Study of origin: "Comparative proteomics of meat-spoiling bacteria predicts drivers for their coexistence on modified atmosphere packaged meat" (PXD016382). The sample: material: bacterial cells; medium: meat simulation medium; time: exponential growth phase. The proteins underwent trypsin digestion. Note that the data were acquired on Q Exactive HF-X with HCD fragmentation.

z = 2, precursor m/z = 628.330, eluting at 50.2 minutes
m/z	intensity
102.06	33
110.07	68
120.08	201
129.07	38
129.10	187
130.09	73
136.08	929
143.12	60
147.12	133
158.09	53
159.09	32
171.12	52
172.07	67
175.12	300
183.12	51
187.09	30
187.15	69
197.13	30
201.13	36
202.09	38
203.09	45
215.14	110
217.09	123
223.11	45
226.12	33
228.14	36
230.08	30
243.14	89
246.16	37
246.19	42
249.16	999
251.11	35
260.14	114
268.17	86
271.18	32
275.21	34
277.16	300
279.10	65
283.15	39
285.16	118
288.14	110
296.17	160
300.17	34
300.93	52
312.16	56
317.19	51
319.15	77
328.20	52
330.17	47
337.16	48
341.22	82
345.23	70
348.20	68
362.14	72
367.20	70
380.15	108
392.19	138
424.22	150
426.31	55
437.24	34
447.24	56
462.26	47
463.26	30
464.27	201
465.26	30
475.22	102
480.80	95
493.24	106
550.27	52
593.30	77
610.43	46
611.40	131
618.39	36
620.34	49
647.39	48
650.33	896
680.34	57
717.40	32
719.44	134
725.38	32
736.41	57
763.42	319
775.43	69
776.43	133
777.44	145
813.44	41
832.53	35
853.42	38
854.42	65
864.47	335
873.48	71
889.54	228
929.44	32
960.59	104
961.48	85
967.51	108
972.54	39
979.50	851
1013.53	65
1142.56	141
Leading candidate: LYDTLGEFAAR 0.99
Theoretical neutral mass: 1254.6245 Da
Share of listed intensity explained: 61%
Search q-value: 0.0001
Protein: RNA polymerase subunit sigma-70 (deoR, A0A1D2LIC1)
Protein's organism: Brochothrix thermosphacta
Measured neutral mass: 1254.645 Da
Order not fixed by the main ion series: G6-E7
Identified fragments:
- 102.06: imm. E
- 120.08: imm. F
- 136.08: imm. Y
- 143.12: int(LG-CO)
- 158.09: y1-NH3+
- 171.12: int(LG)
- 175.12: y1+
- 187.15: int(TL-CO)
- 197.13: int(TL-H2O)
- 215.14: int(TL)
- 217.09: int(DT)
- 246.16: y2+
- 249.16: a2+
- 251.11: int(YD-CO)
- 277.16: b2+
- 279.10: int(YD)
- 312.16: int(DTL-H2O)
- 317.19: y3+
- 330.17: int(DTL)
- 362.14: int(YDT-H2O)
- 380.15: int(YDT)
- 392.19: b3+
- 424.22: y8-NH3++
- 447.24: y4-NH3+
- 464.27: y4+
- 475.22: b4-H2O+
- 493.24: b4+
- 650.33: y6+
- 763.42: y7+
- 864.47: y8+
- 961.48: y9-H2O+
- 979.50: y9+
- 1142.56: y10+